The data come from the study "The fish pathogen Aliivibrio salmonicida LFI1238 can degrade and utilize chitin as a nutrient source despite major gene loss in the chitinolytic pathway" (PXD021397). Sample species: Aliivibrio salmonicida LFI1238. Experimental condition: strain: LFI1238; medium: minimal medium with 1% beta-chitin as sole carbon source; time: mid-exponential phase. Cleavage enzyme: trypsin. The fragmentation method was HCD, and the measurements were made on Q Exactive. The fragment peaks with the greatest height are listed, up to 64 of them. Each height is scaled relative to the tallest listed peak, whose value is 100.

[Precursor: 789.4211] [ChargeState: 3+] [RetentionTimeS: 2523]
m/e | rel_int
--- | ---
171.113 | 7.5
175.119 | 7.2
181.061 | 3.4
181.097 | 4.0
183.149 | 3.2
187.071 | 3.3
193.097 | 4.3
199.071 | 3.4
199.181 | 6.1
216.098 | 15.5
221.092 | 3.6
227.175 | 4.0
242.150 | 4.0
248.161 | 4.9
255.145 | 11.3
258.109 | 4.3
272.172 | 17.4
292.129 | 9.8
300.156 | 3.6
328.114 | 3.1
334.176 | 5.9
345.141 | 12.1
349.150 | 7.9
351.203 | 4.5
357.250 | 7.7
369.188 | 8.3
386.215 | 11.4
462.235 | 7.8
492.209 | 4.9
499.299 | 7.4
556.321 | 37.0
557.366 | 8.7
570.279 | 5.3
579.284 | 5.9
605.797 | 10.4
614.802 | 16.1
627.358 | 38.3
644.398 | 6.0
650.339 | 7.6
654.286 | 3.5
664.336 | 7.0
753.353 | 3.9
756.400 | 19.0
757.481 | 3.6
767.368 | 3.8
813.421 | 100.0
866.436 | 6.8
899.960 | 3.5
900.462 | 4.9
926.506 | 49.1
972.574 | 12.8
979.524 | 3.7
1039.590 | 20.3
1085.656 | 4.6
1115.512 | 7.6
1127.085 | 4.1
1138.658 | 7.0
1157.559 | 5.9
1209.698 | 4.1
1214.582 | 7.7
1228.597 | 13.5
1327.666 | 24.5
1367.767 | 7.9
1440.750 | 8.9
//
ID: IGYQLDATHGTAVILGEAGINPR (prob. 99%)
Chemical formula: C104H168N30O33
Intensity explained: 77%
Ions assigned: 813.421: y8, 926.506: y9, 627.358: y6, 556.321: y5, 1327.666: b13, 1039.590: y10, 756.400: y7, 272.172: y2, 614.802: b12²⁺, 1228.597: b12, 386.215: y3, 255.145: y2-NH3, 605.797: b12-H2O²⁺, 292.129: YQ internal, 1440.750: b14, 369.188: y3-NH3, 1367.767: y14, 349.150: GYQ internal, 462.235: b4, 171.113: b2, 499.299: y4, 175.119: y1, 1138.658: y11, 664.336: b13²⁺, 199.181: IL-CO internal, 1157.559: b11, 579.284: b11²⁺, 334.176: b3, 570.279: b11-H2O²⁺, 193.097: GY-CO internal, 258.109: GEA internal, 1127.085: y22²⁺, 1209.698: y12, 242.150: QL internal, 227.175: IL internal, 221.092: GY internal, 300.156: LDA internal, 187.071: DA internal
Likely interfering peptide: SQEFISQLSPLVTK (2+, m/z 788.93): 216.098: b2, 248.161: y2, 345.141: b3, 492.209: b4, 557.366: y5, 644.398: y6, 757.481: y7, 972.574: y9, 1085.656: y10